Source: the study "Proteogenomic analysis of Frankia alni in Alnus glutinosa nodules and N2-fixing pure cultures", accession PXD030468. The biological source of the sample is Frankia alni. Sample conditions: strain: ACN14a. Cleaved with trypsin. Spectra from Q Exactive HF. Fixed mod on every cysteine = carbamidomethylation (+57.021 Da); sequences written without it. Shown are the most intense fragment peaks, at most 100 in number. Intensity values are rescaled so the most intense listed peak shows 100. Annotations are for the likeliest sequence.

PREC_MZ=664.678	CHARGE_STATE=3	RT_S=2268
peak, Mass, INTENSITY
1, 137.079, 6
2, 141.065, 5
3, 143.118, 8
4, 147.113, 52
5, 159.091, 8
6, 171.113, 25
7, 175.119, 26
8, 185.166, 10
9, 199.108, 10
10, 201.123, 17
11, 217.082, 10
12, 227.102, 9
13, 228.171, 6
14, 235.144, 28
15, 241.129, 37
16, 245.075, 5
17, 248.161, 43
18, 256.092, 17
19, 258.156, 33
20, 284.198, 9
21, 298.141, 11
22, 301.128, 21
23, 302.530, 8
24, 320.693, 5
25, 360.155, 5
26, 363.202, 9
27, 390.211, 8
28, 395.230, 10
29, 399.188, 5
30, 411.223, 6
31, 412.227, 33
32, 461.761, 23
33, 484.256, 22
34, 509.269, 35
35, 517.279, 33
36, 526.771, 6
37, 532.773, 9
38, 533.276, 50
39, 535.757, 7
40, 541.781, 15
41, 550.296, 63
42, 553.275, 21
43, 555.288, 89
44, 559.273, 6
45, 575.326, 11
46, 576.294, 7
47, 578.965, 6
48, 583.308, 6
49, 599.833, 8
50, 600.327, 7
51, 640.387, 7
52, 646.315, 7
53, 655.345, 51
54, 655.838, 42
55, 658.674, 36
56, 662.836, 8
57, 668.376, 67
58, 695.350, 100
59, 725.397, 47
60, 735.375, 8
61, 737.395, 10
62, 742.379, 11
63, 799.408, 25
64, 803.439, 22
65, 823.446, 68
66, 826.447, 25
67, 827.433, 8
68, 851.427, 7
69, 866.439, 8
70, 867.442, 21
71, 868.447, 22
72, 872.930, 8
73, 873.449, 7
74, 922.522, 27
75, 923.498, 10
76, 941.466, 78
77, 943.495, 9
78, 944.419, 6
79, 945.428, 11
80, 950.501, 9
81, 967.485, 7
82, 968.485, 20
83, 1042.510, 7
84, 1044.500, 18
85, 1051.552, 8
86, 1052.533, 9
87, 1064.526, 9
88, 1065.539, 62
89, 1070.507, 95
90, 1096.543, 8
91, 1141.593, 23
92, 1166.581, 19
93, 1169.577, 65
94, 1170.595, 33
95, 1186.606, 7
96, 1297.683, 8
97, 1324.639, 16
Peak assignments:
m/z 147.11: y1+ +K
m/z 248.16: y2+ +T
m/z 395.23: y3+ +F
m/z 509.27: y4+ +N
m/z 695.35: y5+ +W
m/z 823.45: y6+ +K
m/z 412.23: y6++
m/z 922.52: y7+ +V
m/z 461.76: y7++
m/z 1051.55: y8+ +E
m/z 1166.58: y9+ +D
m/z 1324.64: y11+ +GT
m/z 662.84: y11++
m/z 578.97: y15+++
m/z 258.16: b2+ +TR
m/z 484.26: b4+ +PE
m/z 555.29: b5+ +A
m/z 668.38: b6+ +I
m/z 725.40: b7+ +G
m/z 363.20: b7++
m/z 826.45: b8+ +T
m/z 941.47: b9+ +D
m/z 1070.51: b10+ +E
m/z 535.76: b10++
m/z 1169.58: b11+ +V
m/z 1297.68: b12+ +K
m/z 742.38: b13++ +W
m/z 799.41: b14++ +N
m/z 872.93: b15++ +F
m/z 517.28: y8-H2O++
m/z 241.13: b2-NH3+
m/z 576.29: b11-H2O++
m/z 1042.51: a10+
m/z 658.67: precursor-H2O+++
m/z 143.12: internal IG-CO
m/z 171.11: internal IG
m/z 199.11: internal PE-CO
m/z 217.08: internal TD
m/z 227.10: internal PE
m/z 228.17: internal VK
m/z 245.08: internal DE
m/z 298.14: internal PEA
m/z 301.13: internal WN
m/z 411.22: internal PEAI
m/z 159.09: Imm-W
Top candidate: TRPEAIGTDEVKWNFTK (prob. 99%)
PTMs: none
Elemental formula: C89H138N24O28
From protein: Glutathione peroxidase (btuE, Q0RPU4)
Precursor neutral mass: 1991.012 Da
Order not fixed by the main ion series: T1-R2, P3-E4